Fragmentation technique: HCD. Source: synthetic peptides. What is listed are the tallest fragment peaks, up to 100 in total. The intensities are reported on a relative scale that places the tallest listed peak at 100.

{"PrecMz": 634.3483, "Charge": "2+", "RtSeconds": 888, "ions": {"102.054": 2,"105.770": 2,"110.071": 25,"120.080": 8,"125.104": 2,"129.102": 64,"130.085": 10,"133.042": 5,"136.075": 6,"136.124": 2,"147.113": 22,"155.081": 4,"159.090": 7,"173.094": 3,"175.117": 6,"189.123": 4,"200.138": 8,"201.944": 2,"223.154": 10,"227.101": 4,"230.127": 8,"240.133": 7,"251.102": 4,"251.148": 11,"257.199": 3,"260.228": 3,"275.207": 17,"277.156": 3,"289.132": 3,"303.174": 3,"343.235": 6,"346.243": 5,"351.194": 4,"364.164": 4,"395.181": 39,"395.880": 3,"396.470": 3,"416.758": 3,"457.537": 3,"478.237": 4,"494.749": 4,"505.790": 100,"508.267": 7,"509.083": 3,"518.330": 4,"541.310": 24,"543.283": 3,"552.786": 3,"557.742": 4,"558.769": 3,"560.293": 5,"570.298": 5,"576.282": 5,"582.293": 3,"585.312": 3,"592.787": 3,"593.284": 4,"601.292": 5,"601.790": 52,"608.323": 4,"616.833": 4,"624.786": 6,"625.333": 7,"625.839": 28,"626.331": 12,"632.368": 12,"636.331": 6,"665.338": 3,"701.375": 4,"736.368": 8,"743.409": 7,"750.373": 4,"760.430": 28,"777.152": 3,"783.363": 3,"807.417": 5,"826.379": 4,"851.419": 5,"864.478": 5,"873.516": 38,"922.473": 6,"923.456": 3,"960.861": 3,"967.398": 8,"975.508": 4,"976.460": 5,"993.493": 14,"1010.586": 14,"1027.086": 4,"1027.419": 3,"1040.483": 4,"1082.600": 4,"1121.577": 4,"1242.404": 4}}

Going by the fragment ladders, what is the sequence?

At charge 2+, a precursor m/z of 634.3483 gives a neutral mass of 1266.682 Da.

We read the y series from the C-terminus, starting from water plus a proton (19.018):
y1 147.113: +128.095 = K
y2 275.207: +128.094 = K
y3 346.243: +71.036 = A
y5 518.330: +172.087 = a gap, perhaps A + T
y6 632.368: +114.038 = N
y7 760.430: +128.062 = Q
y8 873.516: +113.086 = L/I
y9 1010.586: +137.070 = H
Gap from the last y ion to MH+: 257.10 = a gap, perhaps A + W, or C(+57.02) + P, or E + Q

b ladder (N-terminus first), start = proton (1.007):
b 395.181: +394.174 = a gap, not read here
b 508.267: +113.086 = L/I
b 636.331: +128.064 = Q
b 750.373: +114.042 = N
b 851.419: +101.046 = T
b 993.493: +142.074 = perhaps A + A
b 1121.577: +128.084 = K
Remaining mass between the last b ion and MH+ - H2O: 128.10 = K

Given the precursor mass, the b ion at 851.419 and the y ion at 346.243 break bonds that are 71.03 apart: A

Reading, N- to C-terminus: [gap 257.10]HLQNTAAKK (unresolved stretches are given as masses). L is written for L/I.

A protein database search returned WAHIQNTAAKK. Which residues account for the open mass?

WA accounts for the 257.10 gap (calc. 257.116).
Calculated mass 1266.683 Da; observed 1266.682 Da.

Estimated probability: 99%
Fragment matches: 110.071 (imm H), 129.102 (y_1-H2O), 130.085 (y_1-NH3), 147.113 (y_1), 155.081 (TA-H2O internal), 159.090 (imm W), 173.094 (TA internal), 200.138 (AK internal), 223.154 (HI-CO internal), 230.127 (a_2), 251.148 (HI internal), 257.199 (y_2-H2O), 275.207 (y_2), 346.243 (y_3), 395.181 (b_3), 505.790 (y_9++), 508.267 (b_4), 518.330 (y_5), 541.310 (y_10++), 552.786 (b_10-NH3++), 625.333 (precursor-H2O++), 625.839 (precursor-NH3++), 632.368 (y_6), 636.331 (b_5), 743.409 (y_7-NH3), 750.373 (b_6), 760.430 (y_7), 851.419 (b_7), 873.516 (y_8), 976.460 (b_9-NH3), 993.493 (b_9), 1010.586 (y_9), 1121.577 (b_10)